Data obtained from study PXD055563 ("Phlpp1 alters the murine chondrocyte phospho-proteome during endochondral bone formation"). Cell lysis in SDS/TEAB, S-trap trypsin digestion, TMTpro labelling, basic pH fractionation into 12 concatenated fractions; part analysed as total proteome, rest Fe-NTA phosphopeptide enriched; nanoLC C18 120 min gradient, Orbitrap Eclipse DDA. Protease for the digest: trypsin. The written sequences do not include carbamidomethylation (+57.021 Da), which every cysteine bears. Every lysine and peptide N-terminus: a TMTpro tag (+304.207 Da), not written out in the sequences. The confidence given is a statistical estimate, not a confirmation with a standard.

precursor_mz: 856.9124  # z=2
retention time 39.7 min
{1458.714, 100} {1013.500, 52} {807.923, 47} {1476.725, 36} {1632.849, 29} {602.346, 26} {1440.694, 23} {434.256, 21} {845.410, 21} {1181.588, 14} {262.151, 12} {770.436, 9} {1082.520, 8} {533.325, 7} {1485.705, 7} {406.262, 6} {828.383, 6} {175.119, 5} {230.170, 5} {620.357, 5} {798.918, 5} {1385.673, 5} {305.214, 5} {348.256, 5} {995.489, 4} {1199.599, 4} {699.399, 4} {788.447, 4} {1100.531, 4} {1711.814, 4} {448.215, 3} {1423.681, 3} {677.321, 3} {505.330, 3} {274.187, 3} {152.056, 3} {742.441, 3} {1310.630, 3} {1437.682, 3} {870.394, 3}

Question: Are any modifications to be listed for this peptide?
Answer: The answer is yes: phosphorylation on S3.

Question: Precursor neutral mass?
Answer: 1711.810 Da, where the mass equals 2 times (m/z − 1.00728).

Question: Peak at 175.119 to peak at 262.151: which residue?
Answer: gap=87.032; residue=serine (S); residue mass=87.032

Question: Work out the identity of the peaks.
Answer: {"y1": 175.119, "y2": 262.151, "y4": 448.215, "y6": 677.321, "y8": 845.410, "y10": 1013.500, "b1": 434.256, "b2": 533.325, "y8-NH3": 828.383, "y10-H2O": 995.489, "y11-H3PO4": 1082.520, "y12-H3PO4": 1181.588, "b3-H3PO4": 602.346, "b4-H3PO4": 699.399, "b5-H3PO4": 770.436, "a1": 406.262, "a2": 505.330, "parent-H3PO4^2": 807.923, "whole tag": 305.214}

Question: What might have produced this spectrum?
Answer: EVS(+79.97)PAPATQGESR
Certainty: 99%